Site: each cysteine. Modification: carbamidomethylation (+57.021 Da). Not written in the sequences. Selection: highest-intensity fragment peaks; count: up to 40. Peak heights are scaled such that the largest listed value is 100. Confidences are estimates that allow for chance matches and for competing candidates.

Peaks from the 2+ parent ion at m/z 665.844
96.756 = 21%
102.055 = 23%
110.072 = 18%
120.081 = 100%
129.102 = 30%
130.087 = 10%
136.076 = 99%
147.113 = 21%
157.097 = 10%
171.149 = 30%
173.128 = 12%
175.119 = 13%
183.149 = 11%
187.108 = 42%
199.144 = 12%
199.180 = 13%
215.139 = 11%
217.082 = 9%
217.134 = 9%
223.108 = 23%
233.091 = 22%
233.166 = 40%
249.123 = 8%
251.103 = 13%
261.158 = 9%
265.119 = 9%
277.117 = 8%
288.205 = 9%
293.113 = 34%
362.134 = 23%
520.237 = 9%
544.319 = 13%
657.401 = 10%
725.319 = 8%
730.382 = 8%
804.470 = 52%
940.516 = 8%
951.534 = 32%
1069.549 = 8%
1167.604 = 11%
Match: YSEFFLQQIR
Estimated confidence: 99%
PTMs: none
Theoretical neutral mass: 1329.6717 Da
Intensity explained: 61%
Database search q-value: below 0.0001
Observed mass: 1329.673 Da
Peak annotations: y(1) +R = 175.119, y(2) +I = 288.205, y(4) +QQ = 544.319, y(5) +L = 657.401, y(6) +F = 804.470, y(7) +F = 951.534, y(9) +SE = 1167.604, b(2) +YS = 251.103, b(2)-18 = 233.091, b(3)-18 = 362.134, a(2) = 223.108, SE internal = 217.082, FL-28 internal = 233.166, EF-28 internal = 249.123, FL internal = 261.158, EF internal = 277.117, Imm-E = 102.055, Imm-F = 120.081, Imm-Y = 136.076

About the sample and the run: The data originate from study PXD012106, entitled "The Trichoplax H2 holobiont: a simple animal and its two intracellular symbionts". Biological source: Trichoplax sp. H2. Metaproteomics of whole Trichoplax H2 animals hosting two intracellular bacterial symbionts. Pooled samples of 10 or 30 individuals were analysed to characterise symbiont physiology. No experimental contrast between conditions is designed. The sample: material: whole animals. The sample was digested using trypsin. For these measurements the instrument was Q Exactive and fragmentation was done by HCD.